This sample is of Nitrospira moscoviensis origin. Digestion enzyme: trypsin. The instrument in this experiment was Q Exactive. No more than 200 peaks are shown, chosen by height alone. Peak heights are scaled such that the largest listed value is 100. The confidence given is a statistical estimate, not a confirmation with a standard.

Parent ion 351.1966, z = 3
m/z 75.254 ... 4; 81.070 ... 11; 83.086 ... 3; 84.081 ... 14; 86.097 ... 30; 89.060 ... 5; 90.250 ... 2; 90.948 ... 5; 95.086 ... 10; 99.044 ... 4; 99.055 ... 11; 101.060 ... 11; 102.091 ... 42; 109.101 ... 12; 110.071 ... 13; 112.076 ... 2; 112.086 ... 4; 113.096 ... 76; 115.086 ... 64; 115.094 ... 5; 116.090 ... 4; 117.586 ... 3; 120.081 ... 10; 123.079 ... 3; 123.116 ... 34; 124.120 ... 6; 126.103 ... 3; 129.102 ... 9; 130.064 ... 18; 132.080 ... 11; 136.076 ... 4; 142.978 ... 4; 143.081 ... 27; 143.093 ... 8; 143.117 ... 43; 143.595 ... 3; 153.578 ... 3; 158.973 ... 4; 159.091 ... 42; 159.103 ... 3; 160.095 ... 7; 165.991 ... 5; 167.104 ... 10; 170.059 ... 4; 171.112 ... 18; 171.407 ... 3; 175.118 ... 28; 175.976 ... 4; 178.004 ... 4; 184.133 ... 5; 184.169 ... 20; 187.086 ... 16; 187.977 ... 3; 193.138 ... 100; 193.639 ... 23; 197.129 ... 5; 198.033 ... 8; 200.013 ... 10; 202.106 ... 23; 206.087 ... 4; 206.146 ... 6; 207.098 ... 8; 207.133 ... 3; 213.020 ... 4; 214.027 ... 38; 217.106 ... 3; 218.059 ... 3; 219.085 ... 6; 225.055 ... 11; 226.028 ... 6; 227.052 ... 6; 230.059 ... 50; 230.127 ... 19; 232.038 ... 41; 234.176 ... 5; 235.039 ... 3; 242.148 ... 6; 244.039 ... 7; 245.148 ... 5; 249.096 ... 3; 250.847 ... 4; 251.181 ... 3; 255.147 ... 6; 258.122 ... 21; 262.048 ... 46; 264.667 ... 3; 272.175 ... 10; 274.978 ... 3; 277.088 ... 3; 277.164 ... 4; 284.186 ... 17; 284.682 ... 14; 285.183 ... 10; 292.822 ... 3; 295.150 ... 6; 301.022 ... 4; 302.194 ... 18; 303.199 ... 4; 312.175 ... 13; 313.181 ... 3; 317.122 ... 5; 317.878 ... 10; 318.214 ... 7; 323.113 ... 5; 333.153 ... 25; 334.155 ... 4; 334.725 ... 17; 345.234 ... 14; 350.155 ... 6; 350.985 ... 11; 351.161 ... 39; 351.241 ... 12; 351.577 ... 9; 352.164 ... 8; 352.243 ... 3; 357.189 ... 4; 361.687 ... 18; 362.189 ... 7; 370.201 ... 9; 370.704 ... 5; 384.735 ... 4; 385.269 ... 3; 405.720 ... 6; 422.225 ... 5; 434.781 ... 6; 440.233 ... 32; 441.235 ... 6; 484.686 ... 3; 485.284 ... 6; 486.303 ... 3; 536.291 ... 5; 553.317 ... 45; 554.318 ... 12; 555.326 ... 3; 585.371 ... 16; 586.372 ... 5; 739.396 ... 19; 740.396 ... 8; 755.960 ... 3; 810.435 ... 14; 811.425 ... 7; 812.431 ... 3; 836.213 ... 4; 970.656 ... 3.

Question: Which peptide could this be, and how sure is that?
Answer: AAVAWIQHR
Probability correct: 0.99
Other possibilities: none found

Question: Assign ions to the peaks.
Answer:
mz,ion
86.10,immonium L/I
110.07,immonium H
112.09,immonium R-NH3
115.09,a2+
116.09,a2+ 13C
143.08,b2+
159.09,immonium W
160.10,immonium W 13C
175.12,y1+
242.15,b3+
277.16,y4++
295.15,y2-NH3+
312.18,y2+
313.18,y2+ 13C
357.19,VAW internal
361.69,y5-NH3++
362.19,y5-NH3++ 13C
370.20,y5++
370.70,y5++ 13C
405.72,y6++
422.23,y3-H2O+
440.23,y3+
441.24,y3+ 13C
536.29,y4-NH3+
553.32,y4+
554.32,y4+ 13C
555.33,y4+ 13C2
739.40,y5+
740.40,y5+ 13C
810.44,y6+